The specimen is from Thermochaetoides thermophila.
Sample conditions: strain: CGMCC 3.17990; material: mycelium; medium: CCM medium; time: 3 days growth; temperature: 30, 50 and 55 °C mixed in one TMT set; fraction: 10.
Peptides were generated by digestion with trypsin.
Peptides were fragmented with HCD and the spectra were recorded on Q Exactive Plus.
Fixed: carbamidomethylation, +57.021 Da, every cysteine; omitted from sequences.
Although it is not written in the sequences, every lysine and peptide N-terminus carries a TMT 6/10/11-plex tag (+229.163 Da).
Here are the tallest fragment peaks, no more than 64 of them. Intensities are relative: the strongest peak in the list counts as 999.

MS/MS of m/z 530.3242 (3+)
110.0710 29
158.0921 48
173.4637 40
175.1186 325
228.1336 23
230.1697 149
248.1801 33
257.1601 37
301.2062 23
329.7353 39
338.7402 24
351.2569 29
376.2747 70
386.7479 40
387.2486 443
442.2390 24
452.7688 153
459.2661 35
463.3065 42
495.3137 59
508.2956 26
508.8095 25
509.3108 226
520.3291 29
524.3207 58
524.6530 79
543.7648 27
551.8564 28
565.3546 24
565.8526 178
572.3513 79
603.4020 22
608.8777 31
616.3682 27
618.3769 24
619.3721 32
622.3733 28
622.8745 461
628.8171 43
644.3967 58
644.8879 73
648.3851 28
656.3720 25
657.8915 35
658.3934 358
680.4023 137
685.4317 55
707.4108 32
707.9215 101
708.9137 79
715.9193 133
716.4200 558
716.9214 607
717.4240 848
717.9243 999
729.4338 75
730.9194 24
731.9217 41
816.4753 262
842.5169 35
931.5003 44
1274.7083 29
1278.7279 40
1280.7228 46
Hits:
- AKDMILNAVR (prob. 0.99)
Monoisotopic mass: 1587.9536 Da
Mass error: -1.8 ppm
Explained intensity: 41%
Bonds covered: 9 of 9
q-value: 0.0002
Protein match: Putative SCP160 protein (CTHT_0044100, G0S906)
Protein's organism: Chaetomium thermophilum
Order not shown by the fragments: none
Explained peaks: 158.09 y1-NH3 | 175.12 y1 | 230.17 cleaved tag | 257.16 y2-NH3 | 301.21 b1 | 329.74 b2 2+ | 387.25 b3 2+ | 442.24 y4-NH3 | 452.77 b4 2+ | 459.27 y4 | 509.31 b5 2+ | 524.32 prec-H2O 3+ | 524.65 prec-NH3 3+ | 565.85 b6 2+ | 572.35 y5 | 622.87 b7 2+ | 644.89 y9 2+ | 658.39 b8 2+ | 685.43 y6 | 707.92 b9 2+ | 816.48 y7 | 931.50 y8